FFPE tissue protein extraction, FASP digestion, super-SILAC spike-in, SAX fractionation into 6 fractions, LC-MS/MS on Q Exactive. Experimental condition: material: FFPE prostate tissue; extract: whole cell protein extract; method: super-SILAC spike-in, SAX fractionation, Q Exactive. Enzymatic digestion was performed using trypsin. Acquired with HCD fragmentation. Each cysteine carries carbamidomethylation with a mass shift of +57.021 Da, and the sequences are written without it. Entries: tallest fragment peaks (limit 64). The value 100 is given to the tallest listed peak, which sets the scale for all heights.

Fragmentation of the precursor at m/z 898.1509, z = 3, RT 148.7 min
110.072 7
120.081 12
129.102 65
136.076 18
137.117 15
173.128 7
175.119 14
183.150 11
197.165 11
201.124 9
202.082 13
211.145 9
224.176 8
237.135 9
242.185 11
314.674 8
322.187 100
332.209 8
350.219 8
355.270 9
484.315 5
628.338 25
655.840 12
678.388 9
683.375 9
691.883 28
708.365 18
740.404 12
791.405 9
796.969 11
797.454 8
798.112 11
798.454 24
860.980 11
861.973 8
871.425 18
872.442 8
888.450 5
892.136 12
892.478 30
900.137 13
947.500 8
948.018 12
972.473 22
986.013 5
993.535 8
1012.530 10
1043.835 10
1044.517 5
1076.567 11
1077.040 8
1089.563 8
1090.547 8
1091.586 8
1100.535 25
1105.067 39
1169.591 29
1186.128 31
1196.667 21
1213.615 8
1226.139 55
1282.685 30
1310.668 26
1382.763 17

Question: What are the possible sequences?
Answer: KLLEGEESRINLPIQTYSALN(deam)FR 0.99

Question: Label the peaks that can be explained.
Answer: 322.19 -> y2 | 1226.14 -> y21++ | 1105.07 -> y19++ | 1186.13 -> b21++ | 1282.69 -> y22++ | 892.48 -> precursor-NH3+++ | 1169.59 -> y20++ | 691.88 -> b12++ | 1310.67 -> y11 | 1100.54 -> y9 | 972.47 -> y8 | 708.37 -> y6 | 136.08 -> Y immonium | 871.43 -> y7 | 1382.76 -> b12 | 175.12 -> y1 | 655.84 -> y11++ | 740.40 -> b13++ | 892.14 -> precursor-H2O+++ | 120.08 -> F immonium | 1076.57 -> y18++ | 183.15 -> LP-CO internal | 796.97 -> b14++ | 860.98 -> b15++ | 242.19 -> b2 | 355.27 -> b3 | 211.15 -> LP internal | 683.38 -> b12-NH3++ | 947.50 -> y16++ | 1213.62 -> y10 | 224.18 -> b2-H2O | 484.32 -> b4

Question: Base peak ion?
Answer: m/z 322.187: y2, the last 2 residues (FR), charge 1+.

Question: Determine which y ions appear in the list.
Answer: y1, y2, y6, y7, y8, y9, y10, y11, y16, y18, y19, y20, y21 and y22.

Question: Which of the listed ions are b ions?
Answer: b2, b3, b4, b12, b13, b14, b15 and b21.

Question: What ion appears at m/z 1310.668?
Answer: The peak at m/z 1310.668 is assigned to y11, which represents the last 11 residues (PIQTYSALNFR), charge 1+.